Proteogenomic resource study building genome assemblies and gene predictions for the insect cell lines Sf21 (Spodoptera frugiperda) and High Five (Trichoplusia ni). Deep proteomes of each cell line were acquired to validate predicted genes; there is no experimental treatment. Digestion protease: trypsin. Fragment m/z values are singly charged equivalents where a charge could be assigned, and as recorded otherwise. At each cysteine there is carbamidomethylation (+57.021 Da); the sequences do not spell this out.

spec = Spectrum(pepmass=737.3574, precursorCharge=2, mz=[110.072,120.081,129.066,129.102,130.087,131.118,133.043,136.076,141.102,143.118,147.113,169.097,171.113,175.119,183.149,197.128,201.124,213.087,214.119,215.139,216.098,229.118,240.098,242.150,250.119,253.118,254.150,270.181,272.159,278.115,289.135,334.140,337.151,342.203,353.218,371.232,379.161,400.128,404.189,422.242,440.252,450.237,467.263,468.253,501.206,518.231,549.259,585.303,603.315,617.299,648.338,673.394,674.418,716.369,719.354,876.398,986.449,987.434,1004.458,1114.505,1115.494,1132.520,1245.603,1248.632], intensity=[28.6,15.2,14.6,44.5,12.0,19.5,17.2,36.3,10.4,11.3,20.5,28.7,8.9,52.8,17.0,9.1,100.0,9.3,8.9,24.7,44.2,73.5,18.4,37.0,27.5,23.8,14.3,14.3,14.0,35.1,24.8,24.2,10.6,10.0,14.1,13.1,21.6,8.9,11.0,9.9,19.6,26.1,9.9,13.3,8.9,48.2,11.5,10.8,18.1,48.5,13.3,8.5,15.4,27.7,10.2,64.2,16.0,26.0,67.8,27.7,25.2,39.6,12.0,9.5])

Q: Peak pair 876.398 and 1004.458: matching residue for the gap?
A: The match is glutamine (Q): gap 128.060, residue mass 128.059.

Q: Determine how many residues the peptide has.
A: The peptide has 12 residues.

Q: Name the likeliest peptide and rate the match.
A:
1) DILQQCVVNNDR (99%)

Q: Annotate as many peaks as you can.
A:
133.043 → immonium C(cam)
175.119 → y1+
201.124 → a2+
214.119 → internal-VN
229.118 → b2+
242.150 → internal-LQ
342.203 → b3+
404.189 → y3+
501.206 → y4-NH3+
518.231 → y4+
617.299 → y5+
716.369 → y6+
876.398 → y7+
986.449 → y8-H2O+
987.434 → y8-NH3+
1004.458 → y8+
1114.505 → y9-H2O+
1115.494 → y9-NH3+
1132.520 → y9+
1245.603 → y10+